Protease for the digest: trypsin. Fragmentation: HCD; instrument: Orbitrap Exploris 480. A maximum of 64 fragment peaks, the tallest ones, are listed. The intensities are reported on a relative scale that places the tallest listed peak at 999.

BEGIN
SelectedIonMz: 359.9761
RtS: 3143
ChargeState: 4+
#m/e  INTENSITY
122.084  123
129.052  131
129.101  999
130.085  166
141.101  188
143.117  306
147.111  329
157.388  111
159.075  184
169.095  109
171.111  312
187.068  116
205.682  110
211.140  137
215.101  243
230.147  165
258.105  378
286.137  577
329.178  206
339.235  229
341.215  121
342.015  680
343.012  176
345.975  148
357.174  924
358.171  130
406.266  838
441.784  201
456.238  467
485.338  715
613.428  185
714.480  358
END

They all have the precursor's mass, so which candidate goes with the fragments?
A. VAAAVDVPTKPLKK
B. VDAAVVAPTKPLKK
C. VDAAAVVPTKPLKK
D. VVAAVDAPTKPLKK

Answer: B

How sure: near certain
Ions assigned:
129.101 y1-H2O
357.174 b4
406.266 y7++
485.338 y4
286.137 b3
456.238 b5
258.105 internal DAA
714.480 y6
147.111 y1
171.111 internal AV
143.117 internal AV-CO
215.101 b2
339.235 internal KPL
329.178 a4
441.784 y8++
141.101 internal AP-CO
613.428 y5
159.075 internal DA-CO
130.085 y1-NH3
230.147 internal TK
211.140 internal PL
341.215 internal AAVV
187.068 internal DA
169.095 internal AP